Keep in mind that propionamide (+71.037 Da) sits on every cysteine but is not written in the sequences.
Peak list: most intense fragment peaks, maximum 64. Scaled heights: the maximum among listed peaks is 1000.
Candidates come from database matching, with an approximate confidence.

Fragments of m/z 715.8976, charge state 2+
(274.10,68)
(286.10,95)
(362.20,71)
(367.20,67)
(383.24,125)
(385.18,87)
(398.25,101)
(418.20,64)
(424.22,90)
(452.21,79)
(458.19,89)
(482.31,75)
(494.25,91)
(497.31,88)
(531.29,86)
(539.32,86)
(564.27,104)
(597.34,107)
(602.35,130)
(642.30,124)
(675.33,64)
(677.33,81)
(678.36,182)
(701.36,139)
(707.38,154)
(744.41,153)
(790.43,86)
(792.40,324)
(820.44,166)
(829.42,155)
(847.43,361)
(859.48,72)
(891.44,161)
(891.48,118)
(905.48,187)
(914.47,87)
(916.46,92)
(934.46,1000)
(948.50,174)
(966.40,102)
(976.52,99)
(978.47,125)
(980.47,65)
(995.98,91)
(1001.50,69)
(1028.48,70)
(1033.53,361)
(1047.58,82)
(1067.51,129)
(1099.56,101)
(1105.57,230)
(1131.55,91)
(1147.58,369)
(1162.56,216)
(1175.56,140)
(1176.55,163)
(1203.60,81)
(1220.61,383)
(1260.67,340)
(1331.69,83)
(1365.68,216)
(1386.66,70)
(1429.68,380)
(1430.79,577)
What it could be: {"VALNVSCANLLDK": "secure"}
Modified residues: only the fixed ones | Formula: C61H107N17O20S | Precursor mass error: +14.5 ppm | Bonds covered: 7 of 12 | Protein match: Copine-3 (CPNE3, O75131) | Protein positions: 9-21 | Measured neutral mass: 1429.781 Da
Ions assigned: 398.25 b4 | 424.22 y7(2+) | 497.31 b5 | 602.35 y5 | 707.38 prec-17(2+) | 829.42 b8 | 847.43 y7 | 916.46 y8-18 | 934.46 y8 | 1033.53 y9 | 1147.58 y10 | 1260.67 y11 | 1331.69 y12

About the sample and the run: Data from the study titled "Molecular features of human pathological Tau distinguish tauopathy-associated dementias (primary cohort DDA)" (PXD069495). The specimen is from Homo sapiens. The sample: material: cerebral cortex; clinical group: Alzheimer disease; extract: sarkosyl-insoluble fraction. Digestion of the proteins employed trypsin. MS/MS acquired on timsTOF Pro.